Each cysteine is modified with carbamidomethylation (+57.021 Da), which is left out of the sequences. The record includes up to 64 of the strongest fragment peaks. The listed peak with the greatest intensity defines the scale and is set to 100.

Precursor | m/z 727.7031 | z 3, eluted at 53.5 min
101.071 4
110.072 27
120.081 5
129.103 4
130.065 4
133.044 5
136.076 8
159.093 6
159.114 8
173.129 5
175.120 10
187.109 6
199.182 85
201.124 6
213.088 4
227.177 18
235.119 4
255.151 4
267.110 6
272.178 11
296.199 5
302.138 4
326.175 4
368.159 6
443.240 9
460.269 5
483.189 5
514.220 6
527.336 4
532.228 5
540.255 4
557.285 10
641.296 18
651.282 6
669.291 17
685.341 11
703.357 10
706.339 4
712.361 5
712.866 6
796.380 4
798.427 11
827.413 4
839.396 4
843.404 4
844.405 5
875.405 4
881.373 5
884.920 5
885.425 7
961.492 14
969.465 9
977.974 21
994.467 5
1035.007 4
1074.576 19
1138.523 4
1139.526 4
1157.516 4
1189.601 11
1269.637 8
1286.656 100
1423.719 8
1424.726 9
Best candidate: LISVDTEHPDIYLQNGPNR (0.99)
Mods: none | Elemental formula: C95H149N27O32 | Theoretical neutral mass: 2180.0862 Da | Precursor error: +0.6 ppm | Share of listed intensity explained: 77% | Source protein: Ceruloplasmin (LOC113918504, A0A6J2CL08) | Protein positions: 43-61 | Neutral mass: 2180.087 Da | Residues whose order the peaks leave open: S3-V4, T6-E7, G16-N18
Peak labels:
101.071,imm. Q
110.072,imm. H
136.076,imm. Y
159.114,SV-CO internal
173.129,IS-CO internal
175.120,y1+
187.109,SV internal
199.182,a2+
201.124,IS internal
213.088,PD internal
227.177,b2+
235.119,HP internal
267.110,EH internal
296.199,b3-H2O+
302.138,SVD internal
326.175,PDI internal
368.159,TEH internal
443.240,y4+
483.189,DTEH internal
540.255,y5-NH3+
557.285,y5+
685.341,y6+
703.357,y12-H2O++
712.361,y12++
712.866,y12++ M+1
798.427,y7+
827.413,y14++
884.920,y15++
885.425,y15++ M+1
961.492,y8+
969.465,y17-NH3++
977.974,y17++
1074.576,y9+
1189.601,y10+
1269.637,y11-NH3+
1286.656,y11+
1423.719,y12+
1424.726,y12+ M+1

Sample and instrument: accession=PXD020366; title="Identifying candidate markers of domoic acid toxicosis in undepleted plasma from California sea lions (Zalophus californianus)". The sample was sourced from Zalophus californianus. Experimental condition: material: plasma, undepleted. For digestion, trypsin was used. Spectrometer: Orbitrap Fusion Lumos.